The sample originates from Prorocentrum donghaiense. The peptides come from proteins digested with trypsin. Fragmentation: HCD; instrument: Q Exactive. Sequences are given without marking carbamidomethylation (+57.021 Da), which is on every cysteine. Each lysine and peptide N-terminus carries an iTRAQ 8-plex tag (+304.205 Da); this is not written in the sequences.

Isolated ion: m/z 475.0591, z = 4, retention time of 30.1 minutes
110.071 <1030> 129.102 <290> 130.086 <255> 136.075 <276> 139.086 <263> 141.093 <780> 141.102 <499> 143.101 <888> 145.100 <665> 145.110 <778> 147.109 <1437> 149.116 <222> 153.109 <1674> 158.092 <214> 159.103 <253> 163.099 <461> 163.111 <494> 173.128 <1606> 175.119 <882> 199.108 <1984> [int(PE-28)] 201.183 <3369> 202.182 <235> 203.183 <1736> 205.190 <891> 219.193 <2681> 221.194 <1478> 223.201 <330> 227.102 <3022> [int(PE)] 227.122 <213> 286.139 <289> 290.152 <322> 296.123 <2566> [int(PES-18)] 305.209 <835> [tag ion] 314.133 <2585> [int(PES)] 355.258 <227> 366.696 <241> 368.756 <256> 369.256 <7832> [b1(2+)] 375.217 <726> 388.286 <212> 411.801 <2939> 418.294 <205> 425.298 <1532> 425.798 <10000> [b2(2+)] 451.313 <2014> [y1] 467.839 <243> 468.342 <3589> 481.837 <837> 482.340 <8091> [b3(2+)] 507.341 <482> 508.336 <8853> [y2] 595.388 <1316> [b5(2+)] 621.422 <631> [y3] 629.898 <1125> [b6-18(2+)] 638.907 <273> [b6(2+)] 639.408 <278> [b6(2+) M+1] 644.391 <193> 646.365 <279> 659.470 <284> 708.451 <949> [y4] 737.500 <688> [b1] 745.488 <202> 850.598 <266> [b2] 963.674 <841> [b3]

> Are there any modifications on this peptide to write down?
Nope.

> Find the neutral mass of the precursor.
That works out to 1896.207 Da: (m/z − 1.00728) × 4.

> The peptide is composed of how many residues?
9 residues.

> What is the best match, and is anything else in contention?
{"KLIPESIGK": "99%"}

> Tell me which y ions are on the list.
y1, y2, y3 and y4.

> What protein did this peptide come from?
RNase H type-1 domain-containing protein (PCOR1329_LOCUS73574, A0ABN9X5D8, Prorocentrum cordatum), residues 1443 to 1451 (shared; other genes: 2).

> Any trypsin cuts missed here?
1; cleavage was missed after K1.